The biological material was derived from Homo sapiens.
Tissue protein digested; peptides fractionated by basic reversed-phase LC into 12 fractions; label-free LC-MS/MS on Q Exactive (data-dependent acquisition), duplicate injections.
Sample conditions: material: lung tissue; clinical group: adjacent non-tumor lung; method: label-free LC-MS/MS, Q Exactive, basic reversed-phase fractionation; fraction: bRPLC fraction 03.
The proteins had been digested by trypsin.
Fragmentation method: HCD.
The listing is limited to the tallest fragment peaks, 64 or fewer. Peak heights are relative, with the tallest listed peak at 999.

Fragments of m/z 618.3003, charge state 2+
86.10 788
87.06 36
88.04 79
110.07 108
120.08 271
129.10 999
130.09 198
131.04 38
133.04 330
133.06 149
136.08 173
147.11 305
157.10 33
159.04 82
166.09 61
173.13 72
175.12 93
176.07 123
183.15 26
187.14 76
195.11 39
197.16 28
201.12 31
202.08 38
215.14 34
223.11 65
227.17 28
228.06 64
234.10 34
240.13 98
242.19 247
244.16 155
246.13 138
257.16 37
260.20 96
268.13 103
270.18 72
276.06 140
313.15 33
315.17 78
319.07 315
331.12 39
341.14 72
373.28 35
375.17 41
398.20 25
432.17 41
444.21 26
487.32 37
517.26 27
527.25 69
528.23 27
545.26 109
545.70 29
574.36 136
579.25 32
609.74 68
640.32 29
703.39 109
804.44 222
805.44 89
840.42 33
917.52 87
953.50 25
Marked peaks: y1 +K 147.11 | y2 +I 260.20 | y3 +L 373.28 | y4 +N 487.32 | y5 +S 574.36 | y6 +E 703.39 | y7 +T 804.44 | y8 +L 917.52 | b1 +[Carbamyl]-D 159.04 | b2 +C[Carbamidomethyl] 319.07 | y1-H2O 129.10 | y1-NH3 130.09 | y2-H2O 242.19 | a1 131.04 | internal SNL 315.17 | internal ESN 331.12 | internal C[Carbamidomethyl]LT 375.17 | internal TESN 432.17 | internal ESNL 444.21 | imm(L/I) 86.10 | imm(N) 87.06 | imm(D) 88.04 | imm(C(cam)) 133.04
Matches:
1. [Carbamyl]-DC[Carbamidomethyl]LTESNLIK (prob. 0.99)
Precursor mass error: -0.2 ppm
Cleavages seen: 9 of 9
Taxon: Homo sapiens
Measured neutral mass: 1234.586 Da
Residues the ladder does not order: none